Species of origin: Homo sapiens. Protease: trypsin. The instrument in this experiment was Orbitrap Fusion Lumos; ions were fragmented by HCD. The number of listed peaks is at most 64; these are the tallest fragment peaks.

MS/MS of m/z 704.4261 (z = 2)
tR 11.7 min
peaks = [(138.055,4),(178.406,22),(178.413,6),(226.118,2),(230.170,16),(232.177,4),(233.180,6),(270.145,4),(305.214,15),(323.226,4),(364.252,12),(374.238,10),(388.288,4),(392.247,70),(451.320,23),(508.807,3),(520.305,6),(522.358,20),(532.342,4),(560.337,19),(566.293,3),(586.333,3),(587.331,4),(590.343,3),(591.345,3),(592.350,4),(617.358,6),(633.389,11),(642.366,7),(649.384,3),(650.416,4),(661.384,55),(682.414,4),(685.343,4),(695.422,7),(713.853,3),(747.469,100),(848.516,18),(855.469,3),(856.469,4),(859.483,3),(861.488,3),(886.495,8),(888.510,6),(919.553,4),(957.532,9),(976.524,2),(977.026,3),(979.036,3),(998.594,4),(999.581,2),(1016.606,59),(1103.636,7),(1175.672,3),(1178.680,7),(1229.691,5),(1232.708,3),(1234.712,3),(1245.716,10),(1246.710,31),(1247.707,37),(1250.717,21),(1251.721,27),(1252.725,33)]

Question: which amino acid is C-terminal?
Lysine [K].

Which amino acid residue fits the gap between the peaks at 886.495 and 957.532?
The match is alanine (A): gap 71.037, residue mass 71.037.

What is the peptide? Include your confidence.
(+304.21)-SPATPQAK(+304.21) [near certain, 99%]

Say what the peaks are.
int(PQ)	226.12
int(PAT)	270.15
intact tag	305.21
a1	364.25
y4++	374.24
b1	392.25
y1	451.32
y7++	508.81
y2	522.36
a3	532.34
b3	560.34
int(PATPQA)	566.29
y3-NH3	633.39
y3	650.42
b4	661.38
prec-H2O++	695.42
y4	747.47
y5	848.52
b6	886.50
y6	919.55
b7	957.53
y7-H2O	998.59
y7-NH3	999.58
y7	1016.61

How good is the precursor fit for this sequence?
Theory gives m/z 704.4262; the error is then -0.2 ppm.

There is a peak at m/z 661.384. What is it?
mz=661.384; ion=b4; description=the first 4 residues (SPAT), charge 1+

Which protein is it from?
Gamma-soluble NSF attachment protein (NAPG, Q99747), residues 284 to 291.

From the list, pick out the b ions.
b1, b3, b4, b6 and b7.